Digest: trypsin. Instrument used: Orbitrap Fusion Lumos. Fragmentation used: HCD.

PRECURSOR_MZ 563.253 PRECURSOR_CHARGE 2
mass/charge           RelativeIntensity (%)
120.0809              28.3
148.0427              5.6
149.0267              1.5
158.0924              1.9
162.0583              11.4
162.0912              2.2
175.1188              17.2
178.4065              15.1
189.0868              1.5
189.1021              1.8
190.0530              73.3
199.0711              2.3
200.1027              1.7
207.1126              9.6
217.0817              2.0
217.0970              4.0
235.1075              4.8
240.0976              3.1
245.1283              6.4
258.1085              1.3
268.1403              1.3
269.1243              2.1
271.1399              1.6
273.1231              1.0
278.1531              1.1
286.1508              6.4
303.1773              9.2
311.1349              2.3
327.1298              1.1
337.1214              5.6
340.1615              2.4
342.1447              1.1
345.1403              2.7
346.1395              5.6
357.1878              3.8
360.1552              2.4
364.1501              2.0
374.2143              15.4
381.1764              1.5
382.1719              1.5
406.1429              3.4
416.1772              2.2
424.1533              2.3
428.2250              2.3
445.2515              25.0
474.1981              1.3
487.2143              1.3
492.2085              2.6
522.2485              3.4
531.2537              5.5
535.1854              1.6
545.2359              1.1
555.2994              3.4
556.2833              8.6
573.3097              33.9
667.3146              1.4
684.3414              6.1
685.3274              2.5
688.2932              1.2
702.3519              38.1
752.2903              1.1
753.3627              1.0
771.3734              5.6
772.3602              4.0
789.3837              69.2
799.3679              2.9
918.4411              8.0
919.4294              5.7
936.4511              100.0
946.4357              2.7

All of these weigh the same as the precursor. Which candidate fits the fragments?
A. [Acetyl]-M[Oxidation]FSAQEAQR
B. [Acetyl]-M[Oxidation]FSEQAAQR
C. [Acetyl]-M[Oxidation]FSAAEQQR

B. How many b and y ions match? 10 for A, 12 for B and 8 for C.

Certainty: 99%
Matched peaks:
y1: 175.1188
y2: 303.1773
y3: 374.2143
y4: 445.2515
y5: 573.3097
y6: 702.3519
y7: 789.3837
y8: 936.4511
b1: 190.0530
b2: 337.1214
b3: 424.1533
b6: 752.2903
y1-17: 158.0924
y2-17: 286.1508
y3-17: 357.1878
y4-17: 428.2250
y5-17: 556.2833
y6-18: 684.3414
y6-17: 685.3274
y7-18: 771.3734
y7-17: 772.3602
y8-18: 918.4411
y8-17: 919.4294
b2-64: 273.1231
b3-64: 360.1552
b3-18: 406.1429
b4-18: 535.1854
b6-64: 688.2932
a1: 162.0583
p-64^2: 531.2537
internal SE-28: 189.0868
internal SE-18: 199.0711
internal QA: 200.1027
internal FS-28: 207.1126
internal SE: 217.0817
internal FS-18: 217.0970
internal FS: 235.1075
internal EQ-18: 240.0976
internal EQ: 258.1085
internal QAA: 271.1399
internal SEQ-18: 327.1298
internal SEQ: 345.1403
internal FSE-18: 346.1395
internal FSE: 364.1501
internal SEQA: 416.1772
internal FSEQ: 492.2085
imm. F: 120.0809